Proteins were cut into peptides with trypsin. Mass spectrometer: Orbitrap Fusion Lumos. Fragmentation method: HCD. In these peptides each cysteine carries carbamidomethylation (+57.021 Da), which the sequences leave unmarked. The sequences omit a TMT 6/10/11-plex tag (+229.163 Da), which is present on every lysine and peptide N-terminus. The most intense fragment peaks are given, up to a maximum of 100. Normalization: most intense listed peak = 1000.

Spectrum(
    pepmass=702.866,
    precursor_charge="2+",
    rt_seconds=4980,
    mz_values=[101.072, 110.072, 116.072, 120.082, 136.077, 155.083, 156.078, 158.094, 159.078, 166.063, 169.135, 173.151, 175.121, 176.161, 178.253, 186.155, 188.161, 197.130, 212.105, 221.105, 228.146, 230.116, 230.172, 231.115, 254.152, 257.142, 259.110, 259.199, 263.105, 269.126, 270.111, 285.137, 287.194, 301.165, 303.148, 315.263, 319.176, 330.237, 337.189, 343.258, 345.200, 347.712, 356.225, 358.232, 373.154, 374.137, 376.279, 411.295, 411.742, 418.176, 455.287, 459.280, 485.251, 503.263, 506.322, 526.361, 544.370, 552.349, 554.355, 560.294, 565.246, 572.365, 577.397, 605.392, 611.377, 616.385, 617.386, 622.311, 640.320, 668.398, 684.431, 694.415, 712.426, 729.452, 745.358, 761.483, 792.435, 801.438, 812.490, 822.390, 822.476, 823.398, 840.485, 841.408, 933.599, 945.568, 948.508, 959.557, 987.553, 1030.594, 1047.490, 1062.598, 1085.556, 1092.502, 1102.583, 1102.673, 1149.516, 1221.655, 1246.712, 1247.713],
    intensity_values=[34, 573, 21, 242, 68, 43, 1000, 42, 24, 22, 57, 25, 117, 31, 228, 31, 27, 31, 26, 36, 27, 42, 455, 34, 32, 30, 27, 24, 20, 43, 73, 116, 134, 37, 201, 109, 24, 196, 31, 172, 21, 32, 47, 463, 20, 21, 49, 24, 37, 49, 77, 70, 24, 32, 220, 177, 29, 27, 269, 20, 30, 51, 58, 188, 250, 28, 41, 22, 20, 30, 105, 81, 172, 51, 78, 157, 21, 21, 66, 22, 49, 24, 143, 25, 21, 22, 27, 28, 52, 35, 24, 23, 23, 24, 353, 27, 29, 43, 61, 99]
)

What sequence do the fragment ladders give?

The neutral mass of the precursor (m/z 702.866, 2+) is 1403.717 Da.

y ions: C-terminus first, starting mass water plus a proton (19.018):
y1 156.078: +137.060 = H
y2 303.148: +147.070 = F
y3 418.176: +115.028 = D
y4 565.246: +147.070 = F
y ion 1047.490: +482.244 = an unassigned stretch
Interval from the last y ion to the full peptide (MH+): 357.23 = a mass that would fit Q, or A + G, after taking off the terminal +229.16

Take a proton (1.007) as the start and read the b series from the N-terminus:
b1 287.194: +286.187 = G with the terminal +229.16
b2 358.232: +71.038 = A
b3 455.287: +97.055 = P
b4 554.355: +99.068 = V
b5 611.377: +57.022 = G
b6 712.426: +101.049 = T
b7 840.485: +128.059 = Q
b8 987.553: +147.068 = F
b9 1102.583: +115.030 = D
Between the last b ion and the whole peptide (MH+ - H2O): 284.13 = a mass that would fit F + H

For the matched peptide, GAPVGTQFDFH, the calculated mass is 1403.704 Da.

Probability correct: 0.99
Annotated peaks: 156.078 -> y(1), 303.148 -> y(2), 418.176 -> y(3), 565.246 -> y(4), 1047.490 -> y(9), 287.194 -> b(1), 358.232 -> b(2), 455.287 -> b(3), 554.355 -> b(4), 611.377 -> b(5), 712.426 -> b(6), 840.485 -> b(7), 987.553 -> b(8), 1102.583 -> b(9), 285.137 -> y(2)-H2O, 694.415 -> b(6)-H2O, 822.476 -> b(7)-H2O, 1085.556 -> b(9)-NH3, 259.199 -> a(1), 330.237 -> a(2), 526.361 -> a(4), 684.431 -> a(6), 812.490 -> a(7), 959.557 -> a(8), 159.078 -> int. GT, 169.135 -> int. PV-CO, 197.130 -> int. PV, 212.105 -> int. TQ-H2O, 230.116 -> int. TQ, 254.152 -> int. PVG, 263.105 -> int. FD, 101.072 -> immonium Q, 110.072 -> immonium H, 120.082 -> immonium F, 230.172 -> whole tag